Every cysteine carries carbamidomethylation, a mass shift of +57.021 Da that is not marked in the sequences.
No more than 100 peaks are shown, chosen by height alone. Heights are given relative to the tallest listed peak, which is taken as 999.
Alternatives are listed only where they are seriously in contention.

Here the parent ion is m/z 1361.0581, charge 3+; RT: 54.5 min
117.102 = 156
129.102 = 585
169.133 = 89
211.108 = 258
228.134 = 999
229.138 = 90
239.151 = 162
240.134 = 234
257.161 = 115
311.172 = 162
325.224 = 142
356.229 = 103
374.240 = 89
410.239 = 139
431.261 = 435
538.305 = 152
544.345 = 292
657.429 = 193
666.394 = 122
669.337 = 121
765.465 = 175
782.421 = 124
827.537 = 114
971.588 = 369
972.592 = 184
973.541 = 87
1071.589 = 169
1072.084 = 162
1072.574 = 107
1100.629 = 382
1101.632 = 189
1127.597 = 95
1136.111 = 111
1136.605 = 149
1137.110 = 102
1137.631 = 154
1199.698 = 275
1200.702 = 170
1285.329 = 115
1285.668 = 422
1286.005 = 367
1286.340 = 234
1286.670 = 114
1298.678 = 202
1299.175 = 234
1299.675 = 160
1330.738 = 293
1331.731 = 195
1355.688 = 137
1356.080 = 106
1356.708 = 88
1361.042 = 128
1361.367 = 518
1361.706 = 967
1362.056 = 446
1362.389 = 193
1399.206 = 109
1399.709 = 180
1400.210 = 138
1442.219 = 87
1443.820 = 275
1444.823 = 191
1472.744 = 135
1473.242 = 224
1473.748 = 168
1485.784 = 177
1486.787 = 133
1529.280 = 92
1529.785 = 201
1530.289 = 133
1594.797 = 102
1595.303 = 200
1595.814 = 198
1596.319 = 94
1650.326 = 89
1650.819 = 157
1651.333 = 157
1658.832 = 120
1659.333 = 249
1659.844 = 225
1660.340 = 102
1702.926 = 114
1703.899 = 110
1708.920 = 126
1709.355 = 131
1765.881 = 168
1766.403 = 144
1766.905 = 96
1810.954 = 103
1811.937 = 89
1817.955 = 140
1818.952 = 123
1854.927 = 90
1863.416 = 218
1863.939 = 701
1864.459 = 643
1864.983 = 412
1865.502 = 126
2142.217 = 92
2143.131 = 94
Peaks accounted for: 374.240 y3 +NLK, 431.261 y4 +G, 544.345 y5 +L, 657.429 y6 +L, 827.537 y8 +GL, 971.588 y10 +GS, 1100.629 y11 +E, 1199.698 y12 +V, 1330.738 y13 +M, 1443.820 y14 +L, 1702.926 y16 +CV, 1817.955 y17 +D, 973.541 y18^2+ +K, 1071.589 y20^2+ +PV, 1136.111 y21^2+ +E, 1298.678 y24^2+ +PLD, 1355.688 y25^2+ +N, 1399.206 y26^2+ +S, 1472.744 y27^2+ +F, 1529.280 y28^2+ +L, 1594.797 y29^2+ +M, 1658.832 y30^2+ +Q, 228.134 b2 +VQ, 356.229 b3 +K, 666.394 b6 +PVN, 765.465 b7 +V, 1137.631 b10 +QML, 1485.784 b13 +FSN, 1810.954 b16 +PLD, 129.102 y1-18, 1650.326 y30-17^2+, 1854.927 y34-17^2+, 211.108 b2-17, 257.161 internal-QK, 311.172 internal-PVN, 325.224 internal-KPV, 410.239 internal-PVNV, 669.337 internal-PVNVQM, 229.138 b2 isotope, 972.592 y10 isotope, 1072.084 y20^2+ isotope, 1101.632 y11 isotope, 1136.605 y21^2+ isotope, 1137.110 y21^2+ 2nd isotope, 1200.702 y12 isotope, 1299.175 y24^2+ isotope, 1299.675 y24^2+ 2nd isotope, 1331.731 y13 isotope, 1399.709 y26^2+ isotope, 1400.210 y26^2+ 2nd isotope, 1444.823 y14 isotope, 1473.242 y27^2+ isotope, 1473.748 y27^2+ 2nd isotope, 1486.787 b13 isotope, 1529.785 y28^2+ isotope, 1530.289 y28^2+ 2nd isotope, 1595.303 y29^2+ isotope, 1595.814 y29^2+ 2nd isotope, 1596.319 y29^2+ 3rd isotope, 1650.819 y30-17^2+ isotope, 1651.333 y30-17^2+ 2nd isotope, 1659.333 y30^2+ isotope, 1659.844 y30^2+ 2nd isotope, 1660.340 y30^2+ 3rd isotope, 1818.952 y17 isotope
Rank 1: VQKPVNVQMLFSNPLDEPVKDCVLMVEGSGLLLGNLK, 0.99
Molecular formula: C181H302N46O54S3
Theoretical neutral mass: 4080.1462 Da
Explained intensity: 60%
Protein match: Protein-glutamine gamma-glutamyltransferase E (TGM3, A6QP57)
Residues: 605-641
Neutral mass: 4080.152 Da

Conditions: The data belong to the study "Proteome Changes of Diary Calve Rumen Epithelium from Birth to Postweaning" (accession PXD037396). Sample source (organism): Bos taurus. The sample: strain: Holstein; material: rumen epithelium. The protein sample was treated with trypsin for digestion. Run on Q Exactive HF, fragmented with HCD.